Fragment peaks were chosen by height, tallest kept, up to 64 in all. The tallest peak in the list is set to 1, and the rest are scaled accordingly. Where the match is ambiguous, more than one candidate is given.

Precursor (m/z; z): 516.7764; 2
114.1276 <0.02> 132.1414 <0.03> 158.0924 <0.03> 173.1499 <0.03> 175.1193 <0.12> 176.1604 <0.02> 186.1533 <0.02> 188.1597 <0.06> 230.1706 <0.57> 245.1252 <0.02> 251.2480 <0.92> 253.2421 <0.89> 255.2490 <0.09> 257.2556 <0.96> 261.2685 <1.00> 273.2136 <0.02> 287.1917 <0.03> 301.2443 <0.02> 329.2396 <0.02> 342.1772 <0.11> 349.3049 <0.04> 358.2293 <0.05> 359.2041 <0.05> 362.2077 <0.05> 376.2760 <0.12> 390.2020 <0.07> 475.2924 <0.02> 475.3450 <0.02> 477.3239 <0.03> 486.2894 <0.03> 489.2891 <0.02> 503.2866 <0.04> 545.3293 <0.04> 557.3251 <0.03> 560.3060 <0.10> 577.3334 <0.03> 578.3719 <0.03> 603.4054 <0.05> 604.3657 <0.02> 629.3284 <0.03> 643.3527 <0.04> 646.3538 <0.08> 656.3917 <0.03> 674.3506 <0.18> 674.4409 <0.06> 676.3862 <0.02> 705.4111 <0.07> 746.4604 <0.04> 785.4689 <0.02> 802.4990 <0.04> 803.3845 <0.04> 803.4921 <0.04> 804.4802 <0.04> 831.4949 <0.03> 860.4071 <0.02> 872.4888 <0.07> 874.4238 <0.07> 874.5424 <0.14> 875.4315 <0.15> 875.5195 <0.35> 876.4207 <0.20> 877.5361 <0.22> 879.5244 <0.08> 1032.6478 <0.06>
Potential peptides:
- [+229.1629]-C[+57.0215]LGNPSR, fairly confident, 90%
Formula: C39[13C]4H74N13[15N]O13S | Calculated mass: 1031.5385 Da | Mass error: -0.2 ppm | Matched intensity: 19% | Backbone bonds with an ion: 5 of 6 | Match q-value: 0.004 | Measured neutral mass: 1031.538 Da
What each peak is:
114.1276 <0.02>[n/a] 132.1414 <0.03>[n/a] 158.0924 <0.03>[y1-NH3] 173.1499 <0.03>[n/a] 175.1193 <0.12>[y1] 176.1604 <0.02>[n/a] 186.1533 <0.02>[n/a] 188.1597 <0.06>[n/a] 230.1706 <0.57>[tag ion] 245.1252 <0.02>[y2-NH3] 251.2480 <0.92>[n/a] 253.2421 <0.89>[n/a] 255.2490 <0.09>[n/a] 257.2556 <0.96>[n/a] 261.2685 <1.00>[n/a] 273.2136 <0.02>[n/a] 287.1917 <0.03>[n/a] 301.2443 <0.02>[n/a] 329.2396 <0.02>[n/a] 342.1772 <0.11>[y3-NH3] 349.3049 <0.04>[n/a] 358.2293 <0.05>[n/a] 359.2041 <0.05>[y3] 362.2077 <0.05>[a1] 376.2760 <0.12>[n/a] 390.2020 <0.07>[b1] 475.2924 <0.02>[a2] 475.3450 <0.02>[n/a] 477.3239 <0.03>[n/a] 486.2894 <0.03>[n/a] 489.2891 <0.02>[n/a] 503.2866 <0.04>[b2] 545.3293 <0.04>[n/a] 557.3251 <0.03>[n/a] 560.3060 <0.10>[b3] 577.3334 <0.03>[n/a] 578.3719 <0.03>[n/a] 603.4054 <0.05>[n/a] 604.3657 <0.02>[n/a] 629.3284 <0.03>[n/a] 643.3527 <0.04>[y6] 646.3538 <0.08>[a4] 656.3917 <0.03>[n/a] 674.3506 <0.18>[b4] 674.4409 <0.06>[n/a] 676.3862 <0.02>[n/a] 705.4111 <0.07>[n/a] 746.4604 <0.04>[n/a] 785.4689 <0.02>[n/a] 802.4990 <0.04>[n/a] 803.3845 <0.04>[n/a] 803.4921 <0.04>[n/a] 804.4802 <0.04>[n/a] 831.4949 <0.03>[n/a] 860.4071 <0.02>[n/a] 872.4888 <0.07>[n/a] 874.4238 <0.07>[n/a] 874.5424 <0.14>[n/a] 875.4315 <0.15>[n/a] 875.5195 <0.35>[n/a] 876.4207 <0.20>[n/a] 877.5361 <0.22>[n/a] 879.5244 <0.08>[n/a] 1032.6478 <0.06>[n/a]

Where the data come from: Sample from Mytilus galloprovincialis. Sample details: run type: fraction series; material: gills; mixed conditions: control, solvent control (acetone) and TDCPP 10 µg/L at 7 and 28 days; extract: high pH reversed-phase peptide fraction; fraction: fraction 5. Enzymatic digestion was performed using trypsin. Instrument = LTQ Orbitrap Elite.